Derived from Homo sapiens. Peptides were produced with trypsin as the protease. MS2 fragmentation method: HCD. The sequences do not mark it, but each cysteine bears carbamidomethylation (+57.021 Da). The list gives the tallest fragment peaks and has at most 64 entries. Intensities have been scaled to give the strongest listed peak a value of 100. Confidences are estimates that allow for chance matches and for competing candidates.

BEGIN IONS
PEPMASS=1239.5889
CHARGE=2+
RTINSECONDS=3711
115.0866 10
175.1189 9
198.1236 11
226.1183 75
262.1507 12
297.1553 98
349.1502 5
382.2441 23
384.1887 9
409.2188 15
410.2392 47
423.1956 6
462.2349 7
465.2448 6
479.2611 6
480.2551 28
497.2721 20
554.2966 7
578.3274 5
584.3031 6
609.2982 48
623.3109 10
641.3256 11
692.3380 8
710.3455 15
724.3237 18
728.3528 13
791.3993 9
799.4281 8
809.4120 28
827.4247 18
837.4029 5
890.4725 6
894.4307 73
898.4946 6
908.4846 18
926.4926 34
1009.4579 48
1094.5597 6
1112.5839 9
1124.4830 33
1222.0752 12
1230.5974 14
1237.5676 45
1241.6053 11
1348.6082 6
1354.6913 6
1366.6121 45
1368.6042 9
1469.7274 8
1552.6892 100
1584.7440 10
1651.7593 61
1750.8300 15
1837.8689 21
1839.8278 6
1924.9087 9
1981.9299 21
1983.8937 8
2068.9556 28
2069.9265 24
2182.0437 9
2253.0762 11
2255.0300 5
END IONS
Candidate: PQALSGSSVVWELDDGLDEAFSR, 0.99
Mods: none; Elemental formula: C108H164N28O39; Matched intensity: 89%; Protein's organism: Homo sapiens; Neutral mass: 2477.163 Da
Fragment matches:
mz,ion
1552.69,y13
297.16,b3
226.12,b2
894.43,y8
1651.76,y14
1009.46,y9
609.30,y5
410.24,b4
1366.61,y12
1237.57,y11
926.49,b10
1124.48,y10
2068.96,y19
480.26,y4
809.41,b9-H2O
382.24,a4
1837.87,y16
1981.93,y18
497.27,b5
724.32,y6
827.42,b9
908.48,b10-H2O
1750.83,y15
409.22,y3
710.35,b8-H2O
1230.60,prec-H2O^2+
728.35,b8
262.15,y2
198.12,a2
2253.08,y21
641.33,b7
1241.61,b12
623.31,b7-H2O
1584.74,b15
1112.58,b11
175.12,y1
1924.91,y17
2182.04,y20
799.43,a9
1469.73,b14
554.30,b6
479.26,b5-H2O
898.49,a10
1348.61,y12-H2O
1094.56,b11-H2O
1354.69,b13
837.40,y7